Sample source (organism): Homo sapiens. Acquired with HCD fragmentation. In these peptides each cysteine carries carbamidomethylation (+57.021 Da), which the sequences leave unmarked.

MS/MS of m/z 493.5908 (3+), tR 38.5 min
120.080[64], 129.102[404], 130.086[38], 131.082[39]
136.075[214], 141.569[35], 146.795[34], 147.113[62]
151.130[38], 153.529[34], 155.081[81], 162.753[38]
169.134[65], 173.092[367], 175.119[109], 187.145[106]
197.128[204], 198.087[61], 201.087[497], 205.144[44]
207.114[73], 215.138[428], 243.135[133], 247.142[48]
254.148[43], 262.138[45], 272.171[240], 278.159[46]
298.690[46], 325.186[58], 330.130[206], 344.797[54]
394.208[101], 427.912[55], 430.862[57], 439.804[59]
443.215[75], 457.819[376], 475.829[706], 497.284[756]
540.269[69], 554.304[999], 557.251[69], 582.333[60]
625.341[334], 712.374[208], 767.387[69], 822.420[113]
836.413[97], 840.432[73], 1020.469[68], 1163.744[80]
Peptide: AEELPVGASAGPQPR
Probability correct: 99%
PTMs: none; Molecular formula: C63H103N19O22; Matched intensity: 62%; Species: Homo sapiens; Measured neutral mass: 1477.751 Da; Order not fixed by the main ion series: A1-E2, G7-A8, P12-Q13
Annotation: 554.304 = y5 | 497.284 = y4 | 201.087 = b2 | 215.138 = int EL-CO | 173.092 = a2 | 625.341 = y6 | 272.171 = y2 | 712.374 = y7 | 330.130 = b3 | 197.128 = int PV | 243.135 = int EL | 822.420 = y9-H2O | 175.119 = y1 | 836.413 = b9-H2O | 155.081 = int GP | 443.215 = b4 | 840.432 = y9 | 767.387 = b8 | 540.269 = b5 | 169.134 = int PV-CO | 325.186 = int PVGA | 254.148 = int PVG